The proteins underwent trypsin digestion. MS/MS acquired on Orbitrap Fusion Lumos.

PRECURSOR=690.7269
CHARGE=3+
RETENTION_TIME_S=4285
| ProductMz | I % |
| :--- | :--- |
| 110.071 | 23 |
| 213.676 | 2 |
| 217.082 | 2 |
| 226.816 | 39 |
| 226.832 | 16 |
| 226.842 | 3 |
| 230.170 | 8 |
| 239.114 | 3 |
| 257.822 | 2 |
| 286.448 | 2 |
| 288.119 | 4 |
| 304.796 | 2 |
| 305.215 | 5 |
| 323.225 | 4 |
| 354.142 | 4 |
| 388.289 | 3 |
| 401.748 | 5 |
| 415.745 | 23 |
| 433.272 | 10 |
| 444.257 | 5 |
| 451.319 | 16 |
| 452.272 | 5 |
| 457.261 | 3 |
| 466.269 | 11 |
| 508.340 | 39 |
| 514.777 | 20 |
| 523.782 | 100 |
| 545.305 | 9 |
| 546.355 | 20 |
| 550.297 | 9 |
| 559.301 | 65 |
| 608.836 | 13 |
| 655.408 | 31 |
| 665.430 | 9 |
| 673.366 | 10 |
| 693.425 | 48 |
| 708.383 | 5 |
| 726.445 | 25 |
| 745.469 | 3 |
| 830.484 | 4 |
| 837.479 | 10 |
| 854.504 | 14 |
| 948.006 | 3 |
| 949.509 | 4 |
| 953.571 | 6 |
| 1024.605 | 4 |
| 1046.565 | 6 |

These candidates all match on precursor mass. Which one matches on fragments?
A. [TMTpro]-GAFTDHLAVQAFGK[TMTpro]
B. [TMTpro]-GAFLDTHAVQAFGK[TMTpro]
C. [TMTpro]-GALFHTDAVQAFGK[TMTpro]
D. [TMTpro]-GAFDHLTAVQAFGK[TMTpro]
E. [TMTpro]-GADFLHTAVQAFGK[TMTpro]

C: [TMTpro]-GALFHTDAVQAFGK[TMTpro].

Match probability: 99%
Labelled peaks:
451.319 → y(1)
508.340 → y(2)
655.408 → y(3)
726.445 → y(4)
854.504 → y(5)
953.571 → y(6)
1024.605 → y(7)
433.272 → b(2)
546.355 → b(3)
693.425 → b(4)
830.484 → b(5)
415.745 → b(5)++
466.269 → b(6)++
1046.565 → b(7)
523.782 → b(7)++
559.301 → b(8)++
608.836 → b(9)++
708.383 → b(11)++
837.479 → y(5)-NH3
457.261 → b(6)-H2O++
514.777 → b(7)-H2O++
550.297 → b(8)-H2O++
665.430 → a(4)
217.082 → int. TD
239.114 → int. HT
288.119 → int. TDA
354.142 → int. HTD
110.071 → immonium H
305.215 → whole tag